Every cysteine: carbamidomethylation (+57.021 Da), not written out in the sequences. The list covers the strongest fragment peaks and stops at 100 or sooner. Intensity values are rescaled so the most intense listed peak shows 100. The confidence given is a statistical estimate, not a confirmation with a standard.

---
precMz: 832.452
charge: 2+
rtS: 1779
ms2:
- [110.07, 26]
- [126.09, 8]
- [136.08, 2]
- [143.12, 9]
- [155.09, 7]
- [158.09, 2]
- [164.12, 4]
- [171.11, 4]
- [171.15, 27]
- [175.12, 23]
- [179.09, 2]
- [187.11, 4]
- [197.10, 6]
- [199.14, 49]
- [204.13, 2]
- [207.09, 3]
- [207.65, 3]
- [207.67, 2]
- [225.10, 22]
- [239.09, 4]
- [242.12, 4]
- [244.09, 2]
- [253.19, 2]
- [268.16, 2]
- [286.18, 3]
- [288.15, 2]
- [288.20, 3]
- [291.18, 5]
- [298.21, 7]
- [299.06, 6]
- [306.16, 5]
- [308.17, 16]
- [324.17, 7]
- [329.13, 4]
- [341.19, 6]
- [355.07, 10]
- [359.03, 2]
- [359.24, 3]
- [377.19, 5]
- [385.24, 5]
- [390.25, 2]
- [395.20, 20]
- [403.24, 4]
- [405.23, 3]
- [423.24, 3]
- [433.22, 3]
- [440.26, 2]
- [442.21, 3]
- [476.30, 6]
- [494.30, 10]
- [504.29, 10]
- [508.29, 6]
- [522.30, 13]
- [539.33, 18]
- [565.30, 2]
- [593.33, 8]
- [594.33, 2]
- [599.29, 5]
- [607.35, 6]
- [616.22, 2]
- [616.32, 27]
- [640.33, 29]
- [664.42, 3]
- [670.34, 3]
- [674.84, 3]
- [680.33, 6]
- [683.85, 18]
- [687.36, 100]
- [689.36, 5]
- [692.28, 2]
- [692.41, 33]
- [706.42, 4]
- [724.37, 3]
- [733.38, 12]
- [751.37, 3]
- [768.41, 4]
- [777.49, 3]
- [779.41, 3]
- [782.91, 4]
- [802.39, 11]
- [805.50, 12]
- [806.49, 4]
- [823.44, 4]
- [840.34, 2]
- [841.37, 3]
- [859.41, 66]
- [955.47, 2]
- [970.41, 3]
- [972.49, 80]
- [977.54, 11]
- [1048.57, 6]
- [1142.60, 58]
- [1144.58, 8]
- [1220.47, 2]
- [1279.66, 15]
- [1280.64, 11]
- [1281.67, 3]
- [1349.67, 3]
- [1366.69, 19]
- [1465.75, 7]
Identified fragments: 175.12 = y1 +R, 288.20 = y2 +I, 359.24 = y3 +A, 616.32 = y5 +PC, 687.36 = y6 +A, 802.39 = y7 +D, 859.41 = y8 +G, 972.49 = y9 +L, 1142.60 = y10 +K[+42.0106], 1279.66 = y11 +H, 640.33 = y11^2+, 1366.69 = y12 +S, 683.85 = y12^2+, 1465.75 = y13 +V, 733.38 = y13^2+, 782.91 = y14^2+ +V, 199.14 = b2 +VV, 298.21 = b3 +V, 385.24 = b4 +S, 522.30 = b5 +H, 692.41 = b6 +K[+42.0106], 805.50 = b7 +L, 977.54 = b9 +GD, 1048.57 = b10 +A, 158.09 = y1-NH3, 599.29 = y5-NH3, 670.34 = y6-NH3, 955.47 = y9-NH3, 1349.67 = y12-NH3, 674.84 = y12-H2O^2+, 504.29 = b5-H2O, 680.33 = b13-NH3^2+, 171.15 = a2, 664.42 = a6, 777.49 = a7, 823.44 = prec-H2O^2+, 171.11 = int(LG), 187.11 = int(VS), 197.10 = int(SH-CO), 207.09 = int(SH-H2O), 225.10 = int(SH), 244.09 = int(GDA), 268.16 = int(VVS-H2O), 286.18 = int(VVS), 306.16 = int(VSH-H2O), 308.17 = int(HK[+42.0106]), 324.17 = int(VSH), 329.13 = int(APC), 377.19 = int(SHK[+42.0106]-H2O), 395.20 = int(SHK[+42.0106]), 423.24 = int(VVSH), 442.21 = int(PCAI), 508.29 = int(SHK[+42.0106]L), 110.07 = immonium H, 126.09 = immonium K(ac)-NH3, 143.12 = immonium K(ac)
Proposed sequence: VVVSHK[+42.0106]LGDAPCAIR
Confidence: good, 90%
PTMs: acetylation on K6; Bond coverage: 13 of 14; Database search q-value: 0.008

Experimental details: The digest was prepared with trypsin. Instrument: Q Exactive, HCD.